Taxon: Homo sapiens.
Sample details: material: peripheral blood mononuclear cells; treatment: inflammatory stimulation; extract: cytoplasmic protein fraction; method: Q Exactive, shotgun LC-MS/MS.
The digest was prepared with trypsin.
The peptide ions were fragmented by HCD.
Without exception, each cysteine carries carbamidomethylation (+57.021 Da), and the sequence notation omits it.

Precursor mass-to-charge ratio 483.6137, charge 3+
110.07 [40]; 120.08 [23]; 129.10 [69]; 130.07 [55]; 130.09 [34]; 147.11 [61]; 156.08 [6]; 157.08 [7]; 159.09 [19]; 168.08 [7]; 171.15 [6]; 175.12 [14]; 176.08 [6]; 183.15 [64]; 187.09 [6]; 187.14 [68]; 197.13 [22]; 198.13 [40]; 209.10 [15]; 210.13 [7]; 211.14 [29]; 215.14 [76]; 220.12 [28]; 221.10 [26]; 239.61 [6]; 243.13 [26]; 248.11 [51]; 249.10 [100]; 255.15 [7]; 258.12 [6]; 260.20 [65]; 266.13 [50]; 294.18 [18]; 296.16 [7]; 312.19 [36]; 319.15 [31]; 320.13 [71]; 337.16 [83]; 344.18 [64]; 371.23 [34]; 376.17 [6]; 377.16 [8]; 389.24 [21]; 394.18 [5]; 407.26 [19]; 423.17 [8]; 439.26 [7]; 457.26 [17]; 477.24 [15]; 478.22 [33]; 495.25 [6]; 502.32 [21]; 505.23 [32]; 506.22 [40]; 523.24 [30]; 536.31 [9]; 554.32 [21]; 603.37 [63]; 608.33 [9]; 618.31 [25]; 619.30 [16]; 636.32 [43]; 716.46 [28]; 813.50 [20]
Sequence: QHAWLPLTIEIK, probability 99%
Molecular formula: C69H109N17O17
Theoretical neutral mass: 1447.8187 Da
Precursor error: +0.4 ppm
Matched intensity: 82%
Protein: T-cell leukemia/lymphoma protein 1A (TCL1A, P56279)
Location: 31-42
Species: Homo sapiens
Neutral mass: 1447.819 Da
Annotation: 110.07 = immonium H; 129.10 = y1-H2O; 130.09 = y1-NH3; 147.11 = y1; 159.09 = immonium W; 183.15 = int(LP-CO); 187.14 = int(LT-CO); 197.13 = int(LT-H2O); 209.10 = int(HA); 211.14 = int(LP); 215.14 = int(LT); 243.13 = int(IE); 248.11 = b2-H2O; 249.10 = b2-NH3; 258.12 = int(AW); 260.20 = y2; 266.13 = b2; 294.18 = int(PLT-H2O); 312.19 = int(PLT); 319.15 = b3-H2O; 320.13 = b3-NH3; 337.16 = b3; 344.18 = int(TIE); 371.23 = y3-H2O; 389.24 = y3; 407.26 = y7 2+; 457.26 = int(LTIE); 502.32 = y4; 505.23 = b4-H2O; 506.22 = b4-NH3; 523.24 = b4; 554.32 = int(PLTIE); 603.37 = y5; 608.33 = a5; 618.31 = b5-H2O; 619.30 = b5-NH3; 636.32 = b5; 716.46 = y6; 813.50 = y7